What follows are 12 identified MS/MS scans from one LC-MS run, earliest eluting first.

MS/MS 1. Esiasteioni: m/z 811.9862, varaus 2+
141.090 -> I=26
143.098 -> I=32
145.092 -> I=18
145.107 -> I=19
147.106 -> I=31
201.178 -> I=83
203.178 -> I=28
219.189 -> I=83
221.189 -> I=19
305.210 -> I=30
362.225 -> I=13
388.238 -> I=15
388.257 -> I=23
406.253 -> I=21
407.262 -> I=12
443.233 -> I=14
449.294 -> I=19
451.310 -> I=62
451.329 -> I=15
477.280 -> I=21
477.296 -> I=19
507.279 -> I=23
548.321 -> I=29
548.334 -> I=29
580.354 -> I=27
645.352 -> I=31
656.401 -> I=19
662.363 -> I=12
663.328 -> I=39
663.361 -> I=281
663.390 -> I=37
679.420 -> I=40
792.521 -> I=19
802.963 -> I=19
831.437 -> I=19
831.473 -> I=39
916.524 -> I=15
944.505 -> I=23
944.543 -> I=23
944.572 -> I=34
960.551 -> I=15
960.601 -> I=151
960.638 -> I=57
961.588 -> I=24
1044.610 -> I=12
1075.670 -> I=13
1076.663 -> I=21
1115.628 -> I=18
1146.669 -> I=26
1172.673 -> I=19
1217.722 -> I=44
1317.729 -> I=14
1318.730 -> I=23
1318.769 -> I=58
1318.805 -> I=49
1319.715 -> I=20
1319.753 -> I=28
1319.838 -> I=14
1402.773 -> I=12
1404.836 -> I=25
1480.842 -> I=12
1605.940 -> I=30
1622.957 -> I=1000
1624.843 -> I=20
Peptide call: (itraq8)-TAADPAIVEK(itraq8) (prob. 0.99)
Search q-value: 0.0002
Identified fragments: tag ion (305.210) | b1 (406.253) | a2 (449.294) | y1 (451.310) | b2 (477.296) | b3 (548.334) | y2 (580.354) | b4-H2O (645.352) | b4 (663.361) | y3 (679.420) | y4 (792.521) | prec-H2O++ (802.963) | b6 (831.437) | b7 (944.543) | y6 (960.601) | y8 (1146.669) | y9 (1217.722) | prec (1622.957)

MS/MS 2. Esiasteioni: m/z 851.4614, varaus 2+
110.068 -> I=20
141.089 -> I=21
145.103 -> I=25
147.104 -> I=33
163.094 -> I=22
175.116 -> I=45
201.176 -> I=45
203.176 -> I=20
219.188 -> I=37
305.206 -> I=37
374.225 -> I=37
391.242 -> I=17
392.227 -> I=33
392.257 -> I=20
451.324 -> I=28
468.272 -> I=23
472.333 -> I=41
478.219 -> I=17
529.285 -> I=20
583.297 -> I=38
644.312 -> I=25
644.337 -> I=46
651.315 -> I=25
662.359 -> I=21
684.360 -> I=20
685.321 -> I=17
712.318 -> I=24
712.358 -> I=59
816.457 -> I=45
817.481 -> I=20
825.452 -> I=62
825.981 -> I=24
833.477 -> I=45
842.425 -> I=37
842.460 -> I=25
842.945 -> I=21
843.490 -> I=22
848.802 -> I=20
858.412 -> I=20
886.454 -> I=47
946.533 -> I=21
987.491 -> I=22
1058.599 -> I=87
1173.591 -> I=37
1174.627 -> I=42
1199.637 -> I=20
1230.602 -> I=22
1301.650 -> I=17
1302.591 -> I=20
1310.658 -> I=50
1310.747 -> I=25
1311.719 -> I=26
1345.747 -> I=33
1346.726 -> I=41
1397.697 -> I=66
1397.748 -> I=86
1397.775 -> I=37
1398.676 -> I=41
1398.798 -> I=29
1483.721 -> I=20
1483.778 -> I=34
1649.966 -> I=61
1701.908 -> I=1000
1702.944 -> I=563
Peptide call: (itraq8)-SHDLESQEALLR (prob. 0.99)
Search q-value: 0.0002
Identified fragments: y1 (175.116) | y4 (472.333) | b3 (644.337) | b9++ (651.315) | y7 (816.457) | prec-H2O++ (842.460) | prec-NH3++ (842.945) | b5 (886.454) | y9 (1058.599) | y10 (1173.591) | b8 (1230.602) | b9 (1301.650) | y11 (1310.658) | b10-NH3 (1397.697) | prec (1701.908)

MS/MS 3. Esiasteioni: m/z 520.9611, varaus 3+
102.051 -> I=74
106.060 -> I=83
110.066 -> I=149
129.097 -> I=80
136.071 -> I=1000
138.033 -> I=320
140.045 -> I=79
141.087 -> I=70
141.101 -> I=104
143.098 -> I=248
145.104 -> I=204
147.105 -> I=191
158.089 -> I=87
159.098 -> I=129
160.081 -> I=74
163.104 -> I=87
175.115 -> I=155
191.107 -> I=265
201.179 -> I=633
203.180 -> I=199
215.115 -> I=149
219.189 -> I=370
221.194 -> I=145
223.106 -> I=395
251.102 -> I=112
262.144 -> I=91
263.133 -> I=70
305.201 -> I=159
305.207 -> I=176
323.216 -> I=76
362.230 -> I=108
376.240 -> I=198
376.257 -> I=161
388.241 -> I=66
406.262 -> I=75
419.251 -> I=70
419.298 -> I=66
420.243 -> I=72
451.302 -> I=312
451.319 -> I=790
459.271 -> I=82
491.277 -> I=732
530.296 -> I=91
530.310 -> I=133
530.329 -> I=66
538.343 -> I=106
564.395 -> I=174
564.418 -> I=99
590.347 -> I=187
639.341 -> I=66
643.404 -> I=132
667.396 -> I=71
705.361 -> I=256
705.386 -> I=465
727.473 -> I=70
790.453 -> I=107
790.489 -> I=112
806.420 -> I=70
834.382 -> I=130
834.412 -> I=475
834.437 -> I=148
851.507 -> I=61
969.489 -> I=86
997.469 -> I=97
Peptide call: (itraq8)-ADVDEYLK(itraq8) (prob. 0.99)
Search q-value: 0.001
Identified fragments: b1 (376.257) | y4-NH3++ (420.243) | y1 (451.319) | b2 (491.277) | y2 (564.395) | b3 (590.347) | b4 (705.361) | y3 (727.473) | a5 (806.420) | b5 (834.412) | a6 (969.489) | b6 (997.469)

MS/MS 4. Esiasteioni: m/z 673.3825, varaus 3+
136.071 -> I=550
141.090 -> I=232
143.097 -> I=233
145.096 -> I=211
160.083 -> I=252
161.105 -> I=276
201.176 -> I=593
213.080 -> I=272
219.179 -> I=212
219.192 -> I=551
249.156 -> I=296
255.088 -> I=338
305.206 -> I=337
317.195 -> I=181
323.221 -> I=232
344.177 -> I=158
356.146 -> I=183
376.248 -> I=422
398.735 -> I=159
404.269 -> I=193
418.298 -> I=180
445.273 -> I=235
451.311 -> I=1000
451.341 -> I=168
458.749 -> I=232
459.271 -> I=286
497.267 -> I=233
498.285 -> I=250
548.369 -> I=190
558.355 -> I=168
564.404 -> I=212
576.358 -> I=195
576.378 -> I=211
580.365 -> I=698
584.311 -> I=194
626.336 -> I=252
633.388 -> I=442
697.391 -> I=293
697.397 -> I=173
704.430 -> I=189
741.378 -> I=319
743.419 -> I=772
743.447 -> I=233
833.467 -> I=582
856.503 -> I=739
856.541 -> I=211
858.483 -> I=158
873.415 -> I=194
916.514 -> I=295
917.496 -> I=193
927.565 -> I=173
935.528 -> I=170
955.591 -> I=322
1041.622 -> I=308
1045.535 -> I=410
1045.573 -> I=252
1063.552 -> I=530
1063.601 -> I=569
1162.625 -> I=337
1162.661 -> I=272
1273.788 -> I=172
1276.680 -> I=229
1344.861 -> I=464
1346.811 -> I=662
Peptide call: (itraq8)-ATVGAETEVIYEK(itraq8) (prob. 0.99)
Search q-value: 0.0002
Identified fragments: b1 (376.248) | y1 (451.311) | a3 (548.369) | b3-H2O (558.355) | b3 (576.358) | y2 (580.365) | b4 (633.388) | b5 (704.430) | y3 (743.419) | b6 (833.467) | y4 (856.503) | b7-H2O (916.514) | y5 (955.591) | b8-H2O (1045.535) | b8 (1063.552) | b9 (1162.625)

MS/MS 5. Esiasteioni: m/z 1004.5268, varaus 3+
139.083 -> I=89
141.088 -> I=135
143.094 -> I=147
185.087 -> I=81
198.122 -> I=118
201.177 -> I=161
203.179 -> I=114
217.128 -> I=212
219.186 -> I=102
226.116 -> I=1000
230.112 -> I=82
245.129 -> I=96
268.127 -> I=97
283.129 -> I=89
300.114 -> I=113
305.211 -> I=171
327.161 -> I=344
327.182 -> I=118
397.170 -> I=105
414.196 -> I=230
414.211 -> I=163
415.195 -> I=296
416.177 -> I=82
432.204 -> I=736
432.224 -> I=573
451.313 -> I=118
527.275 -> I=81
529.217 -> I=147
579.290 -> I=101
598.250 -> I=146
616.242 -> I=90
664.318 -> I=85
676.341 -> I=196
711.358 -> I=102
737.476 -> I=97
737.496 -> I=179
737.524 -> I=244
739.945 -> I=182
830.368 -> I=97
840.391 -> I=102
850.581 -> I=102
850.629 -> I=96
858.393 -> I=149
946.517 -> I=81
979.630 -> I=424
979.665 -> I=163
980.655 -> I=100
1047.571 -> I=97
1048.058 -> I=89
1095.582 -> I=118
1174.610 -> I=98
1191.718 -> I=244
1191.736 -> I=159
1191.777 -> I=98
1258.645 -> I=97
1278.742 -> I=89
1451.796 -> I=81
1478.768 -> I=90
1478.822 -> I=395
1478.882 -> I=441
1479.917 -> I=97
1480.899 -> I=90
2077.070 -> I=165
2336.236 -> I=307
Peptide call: (itraq8)-K(itraq8)IEPDSAEPSTQDSLEPFPQTS (prob. 0.90)
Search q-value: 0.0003
Identified fragments: tag ion (305.211) | y4-H2O (414.196) | y4 (432.204) | y6 (676.341) | b1 (737.524) | b2 (850.581) | b12++ (946.517) | b3 (979.630) | b15-NH3++ (1095.582) | b5 (1191.718) | b6 (1278.742) | b8 (1478.822) | b14-NH3 (2077.070) | b16 (2336.236)

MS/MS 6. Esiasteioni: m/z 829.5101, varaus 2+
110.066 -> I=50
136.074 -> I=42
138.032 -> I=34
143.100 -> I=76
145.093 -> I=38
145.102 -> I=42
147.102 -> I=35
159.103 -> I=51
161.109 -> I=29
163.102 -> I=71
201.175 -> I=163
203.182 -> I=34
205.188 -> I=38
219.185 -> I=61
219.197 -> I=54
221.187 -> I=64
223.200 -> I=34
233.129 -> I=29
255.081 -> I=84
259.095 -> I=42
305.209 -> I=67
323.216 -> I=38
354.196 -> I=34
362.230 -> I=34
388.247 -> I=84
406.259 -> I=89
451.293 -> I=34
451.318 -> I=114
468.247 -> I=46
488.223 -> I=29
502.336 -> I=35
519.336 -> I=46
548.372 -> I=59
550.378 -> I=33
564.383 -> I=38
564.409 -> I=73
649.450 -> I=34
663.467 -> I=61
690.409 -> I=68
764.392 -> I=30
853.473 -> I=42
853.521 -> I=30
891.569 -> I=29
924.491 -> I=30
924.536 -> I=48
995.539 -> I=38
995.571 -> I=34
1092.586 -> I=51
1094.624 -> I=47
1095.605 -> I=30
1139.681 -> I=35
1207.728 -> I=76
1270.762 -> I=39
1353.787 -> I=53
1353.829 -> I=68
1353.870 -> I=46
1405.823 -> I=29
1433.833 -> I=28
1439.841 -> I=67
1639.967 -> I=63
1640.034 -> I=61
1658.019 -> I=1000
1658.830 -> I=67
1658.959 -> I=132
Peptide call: (itraq8)-TIGNYAAVLK(itraq8) (prob. 0.99)
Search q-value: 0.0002
Identified fragments: immonium Y (136.074) | b1 (406.259) | y1 (451.318) | b2 (519.336) | a3 (548.372) | y2 (564.409) | y3 (663.467) | b4 (690.409) | b5 (853.473) | b6 (924.491) | b7 (995.539) | b8 (1094.624) | y8 (1139.681) | prec (1658.019)

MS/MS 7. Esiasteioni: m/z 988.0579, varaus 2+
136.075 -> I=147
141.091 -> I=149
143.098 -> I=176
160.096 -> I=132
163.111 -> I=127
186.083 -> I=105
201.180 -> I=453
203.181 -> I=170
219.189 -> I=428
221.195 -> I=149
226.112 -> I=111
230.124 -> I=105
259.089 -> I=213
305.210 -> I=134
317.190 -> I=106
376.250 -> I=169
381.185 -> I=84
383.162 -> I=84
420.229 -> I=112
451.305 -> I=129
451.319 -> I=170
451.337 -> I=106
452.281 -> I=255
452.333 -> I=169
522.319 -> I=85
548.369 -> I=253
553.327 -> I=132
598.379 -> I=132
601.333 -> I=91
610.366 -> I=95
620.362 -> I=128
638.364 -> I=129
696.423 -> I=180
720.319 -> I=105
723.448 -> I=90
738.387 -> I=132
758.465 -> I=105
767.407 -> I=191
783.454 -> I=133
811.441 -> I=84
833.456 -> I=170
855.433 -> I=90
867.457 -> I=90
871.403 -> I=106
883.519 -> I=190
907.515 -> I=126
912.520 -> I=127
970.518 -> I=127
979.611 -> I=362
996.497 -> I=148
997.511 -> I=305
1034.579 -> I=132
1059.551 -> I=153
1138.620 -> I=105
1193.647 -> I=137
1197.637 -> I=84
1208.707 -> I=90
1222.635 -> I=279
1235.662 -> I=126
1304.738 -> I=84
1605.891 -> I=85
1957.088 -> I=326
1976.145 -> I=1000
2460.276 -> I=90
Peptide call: (itraq8)-FWETQPVGQFK(itraq8) (prob. 0.90)
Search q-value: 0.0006
Identified fragments: y1 (451.319) | b1 (452.281) | y2 (598.379) | a2 (610.366) | b2-H2O (620.362) | b2 (638.364) | b3 (767.407) | y4 (783.454) | b5 (996.497) | y8 (1208.707)

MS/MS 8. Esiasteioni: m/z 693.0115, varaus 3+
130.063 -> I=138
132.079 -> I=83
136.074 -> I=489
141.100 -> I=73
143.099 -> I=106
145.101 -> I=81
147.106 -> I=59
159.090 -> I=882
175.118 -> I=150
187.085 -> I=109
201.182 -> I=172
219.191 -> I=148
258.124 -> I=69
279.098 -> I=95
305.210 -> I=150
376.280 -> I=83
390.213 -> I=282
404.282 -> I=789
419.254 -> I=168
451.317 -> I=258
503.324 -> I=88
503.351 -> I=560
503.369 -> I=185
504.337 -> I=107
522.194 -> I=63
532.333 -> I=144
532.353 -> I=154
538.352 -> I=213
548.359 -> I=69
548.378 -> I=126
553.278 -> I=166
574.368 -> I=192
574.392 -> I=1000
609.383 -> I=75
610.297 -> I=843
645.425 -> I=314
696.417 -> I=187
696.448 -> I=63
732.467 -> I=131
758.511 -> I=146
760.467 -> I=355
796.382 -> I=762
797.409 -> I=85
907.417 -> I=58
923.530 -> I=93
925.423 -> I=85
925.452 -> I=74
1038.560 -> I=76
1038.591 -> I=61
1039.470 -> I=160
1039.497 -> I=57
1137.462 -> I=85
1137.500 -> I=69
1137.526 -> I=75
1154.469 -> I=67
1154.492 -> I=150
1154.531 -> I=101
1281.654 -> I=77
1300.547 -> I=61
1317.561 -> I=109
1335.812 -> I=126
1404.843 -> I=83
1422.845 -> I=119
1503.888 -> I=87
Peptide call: (itraq8)-VVAWYDNEWGYSQR (prob. 0.99)
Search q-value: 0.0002
Identified fragments: immonium Y (136.074) | immonium W (159.090) | y1 (175.118) | internal AW (258.124) | internal YD (279.098) | y3 (390.213) | b1 (404.282) | b2 (503.351) | y4 (553.278) | b3 (574.392) | y5 (610.297) | b4 (760.467) | y6 (796.382) | y7-H2O (907.417) | b5 (923.530) | y7 (925.423) | b6 (1038.560) | y8 (1039.470) | y9-NH3 (1137.462) | y9 (1154.492) | b8 (1281.654) | y10-NH3 (1300.547) | y10 (1317.561)

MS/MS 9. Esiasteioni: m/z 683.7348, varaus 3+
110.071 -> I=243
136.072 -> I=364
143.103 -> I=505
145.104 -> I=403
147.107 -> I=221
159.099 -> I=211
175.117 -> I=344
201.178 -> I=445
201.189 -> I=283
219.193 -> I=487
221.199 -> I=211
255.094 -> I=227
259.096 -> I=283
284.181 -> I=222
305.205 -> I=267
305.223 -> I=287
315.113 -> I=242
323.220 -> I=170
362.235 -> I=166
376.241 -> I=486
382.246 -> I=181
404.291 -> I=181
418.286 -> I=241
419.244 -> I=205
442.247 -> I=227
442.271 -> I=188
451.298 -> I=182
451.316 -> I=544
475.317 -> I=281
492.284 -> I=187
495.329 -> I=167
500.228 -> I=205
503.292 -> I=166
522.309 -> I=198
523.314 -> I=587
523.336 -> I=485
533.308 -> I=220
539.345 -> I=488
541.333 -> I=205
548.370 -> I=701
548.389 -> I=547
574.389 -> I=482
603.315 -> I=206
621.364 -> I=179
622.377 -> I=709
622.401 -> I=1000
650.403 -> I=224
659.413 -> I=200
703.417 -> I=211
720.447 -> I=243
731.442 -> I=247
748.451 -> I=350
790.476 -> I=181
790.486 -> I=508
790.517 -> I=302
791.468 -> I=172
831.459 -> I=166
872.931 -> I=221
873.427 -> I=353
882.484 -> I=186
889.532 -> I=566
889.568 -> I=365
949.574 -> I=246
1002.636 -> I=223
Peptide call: (itraq8)-AFVPAVLLGEAEPK(itraq8) (prob. 0.90)
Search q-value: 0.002
Identified fragments: y1 (451.316) | a2 (495.329) | b2 (523.314) | y2 (548.370) | y9-H2O++ (621.364) | b3 (622.377) | y3-H2O (659.413) | y4 (748.451) | b5 (790.476) | b6 (889.532) | b7 (1002.636)

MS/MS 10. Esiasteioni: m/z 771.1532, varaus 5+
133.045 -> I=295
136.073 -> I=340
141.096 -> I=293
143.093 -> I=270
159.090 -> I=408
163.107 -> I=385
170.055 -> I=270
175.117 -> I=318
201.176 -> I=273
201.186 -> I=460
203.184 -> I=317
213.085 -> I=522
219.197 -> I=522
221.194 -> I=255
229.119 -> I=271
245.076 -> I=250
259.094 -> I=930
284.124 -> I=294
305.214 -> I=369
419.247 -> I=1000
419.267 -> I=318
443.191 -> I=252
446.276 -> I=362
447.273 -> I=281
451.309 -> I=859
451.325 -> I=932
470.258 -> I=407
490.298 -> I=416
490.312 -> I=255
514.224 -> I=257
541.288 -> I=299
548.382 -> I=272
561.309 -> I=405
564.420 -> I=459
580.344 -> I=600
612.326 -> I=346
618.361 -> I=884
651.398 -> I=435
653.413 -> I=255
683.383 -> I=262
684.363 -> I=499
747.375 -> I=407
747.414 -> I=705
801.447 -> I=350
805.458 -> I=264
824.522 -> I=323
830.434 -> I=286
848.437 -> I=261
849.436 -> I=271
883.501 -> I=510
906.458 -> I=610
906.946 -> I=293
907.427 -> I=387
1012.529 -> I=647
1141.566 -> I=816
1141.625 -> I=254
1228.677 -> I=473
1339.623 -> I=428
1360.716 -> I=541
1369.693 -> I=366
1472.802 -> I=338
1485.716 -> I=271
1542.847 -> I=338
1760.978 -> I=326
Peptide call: (itraq8)-NAQETC(cam)SEDPASGEC(cam)VAAWDEVEELSAAASHAR (prob. 0.90)
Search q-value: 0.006
Identified fragments: immonium C(cam) (133.045) | immonium W (159.090) | y1 (175.117) | tag ion (305.214) | b1 (419.267) | y4 (470.258) | b2 (490.298) | y5 (541.288) | y6 (612.326) | b3 (618.361) | b4 (747.414) | b5-H2O (830.434) | b5 (848.437) | b5 M+1 (849.436) | y17++ (906.946) | y10 (1012.529) | y11 (1141.566) | y13 (1369.693)

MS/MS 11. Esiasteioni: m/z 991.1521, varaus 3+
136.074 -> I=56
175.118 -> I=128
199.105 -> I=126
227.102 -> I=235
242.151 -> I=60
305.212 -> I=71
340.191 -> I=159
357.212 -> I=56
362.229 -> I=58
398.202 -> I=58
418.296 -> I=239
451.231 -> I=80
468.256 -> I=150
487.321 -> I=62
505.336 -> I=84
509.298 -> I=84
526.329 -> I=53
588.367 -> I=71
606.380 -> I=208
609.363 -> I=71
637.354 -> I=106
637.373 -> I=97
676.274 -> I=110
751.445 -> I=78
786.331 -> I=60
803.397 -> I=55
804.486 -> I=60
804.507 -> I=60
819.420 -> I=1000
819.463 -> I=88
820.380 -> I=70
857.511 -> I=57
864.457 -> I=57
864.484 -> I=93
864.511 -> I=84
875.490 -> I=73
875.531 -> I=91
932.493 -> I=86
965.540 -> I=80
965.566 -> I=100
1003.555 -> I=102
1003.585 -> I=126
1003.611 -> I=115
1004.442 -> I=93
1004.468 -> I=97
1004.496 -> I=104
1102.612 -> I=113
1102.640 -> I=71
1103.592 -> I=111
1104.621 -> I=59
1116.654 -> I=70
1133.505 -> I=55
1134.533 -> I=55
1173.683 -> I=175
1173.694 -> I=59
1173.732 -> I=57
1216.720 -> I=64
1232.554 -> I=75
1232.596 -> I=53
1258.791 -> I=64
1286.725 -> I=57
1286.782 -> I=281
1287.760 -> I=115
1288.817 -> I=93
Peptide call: (itraq8)-GFQLNTPSDFNDVVEAFGYDEFR (prob. 0.99)
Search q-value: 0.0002
Identified fragments: immonium Y (136.074) | y1 (175.118) | tag ion (305.212) | b1 (362.229) | y3 (451.231) | b2 (509.298) | a3 (609.363) | b3 (637.354) | y6 (786.331) | b5 (864.484) | b6 (965.540) | y8 (1004.442) | y9 (1133.505) | y10 (1232.554)

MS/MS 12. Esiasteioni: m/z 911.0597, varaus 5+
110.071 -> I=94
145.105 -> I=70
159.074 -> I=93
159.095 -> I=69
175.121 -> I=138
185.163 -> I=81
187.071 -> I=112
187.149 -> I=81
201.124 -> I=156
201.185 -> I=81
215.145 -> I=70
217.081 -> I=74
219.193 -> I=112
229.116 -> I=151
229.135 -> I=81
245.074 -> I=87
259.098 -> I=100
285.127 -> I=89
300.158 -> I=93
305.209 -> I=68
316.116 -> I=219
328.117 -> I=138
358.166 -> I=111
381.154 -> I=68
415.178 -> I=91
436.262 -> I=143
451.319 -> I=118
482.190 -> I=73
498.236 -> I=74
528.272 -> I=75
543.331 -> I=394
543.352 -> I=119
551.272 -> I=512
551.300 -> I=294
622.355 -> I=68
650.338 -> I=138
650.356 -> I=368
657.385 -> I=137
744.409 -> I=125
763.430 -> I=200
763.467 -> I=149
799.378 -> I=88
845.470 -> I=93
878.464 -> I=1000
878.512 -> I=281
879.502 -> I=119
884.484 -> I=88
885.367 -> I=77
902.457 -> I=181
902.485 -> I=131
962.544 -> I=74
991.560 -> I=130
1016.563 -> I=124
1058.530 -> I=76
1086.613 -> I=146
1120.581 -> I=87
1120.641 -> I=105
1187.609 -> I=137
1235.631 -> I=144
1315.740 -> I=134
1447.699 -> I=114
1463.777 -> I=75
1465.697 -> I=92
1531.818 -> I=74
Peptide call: (itraq8)-MDVIDLEDETIDAEVLNSMAVTNEHFQTALGTSNPSALR (prob. 0.90)
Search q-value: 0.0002
Identified fragments: immonium H (110.071) | y1 (175.121) | internal VT (201.124) | internal IDA (300.158) | internal DAE (316.116) | internal DLE (358.166) | internal NEH (381.154) | b1 (436.262) | y5 (543.331) | b2 (551.272) | a3 (622.355) | b3 (650.356) | y6 (657.385) | y7 (744.409) | b4 (763.430) | y8 (845.470) | b5 (878.464) | y9-H2O (884.484) | y9 (902.457) | b6 (991.560) | y11 (1086.613) | b7 (1120.581) | b8 (1235.631) | b10-H2O (1447.699) | b10 (1465.697)

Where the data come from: The biological material was derived from Arachis hypogaea. Conditions of this sample: run type: fraction series; material: shell; extract: high-pH reversed-phase peptide fraction; itraq channels: mixed treatment conditions. Digestion enzyme: trypsin. Mass spectrometer used: TripleTOF 5600.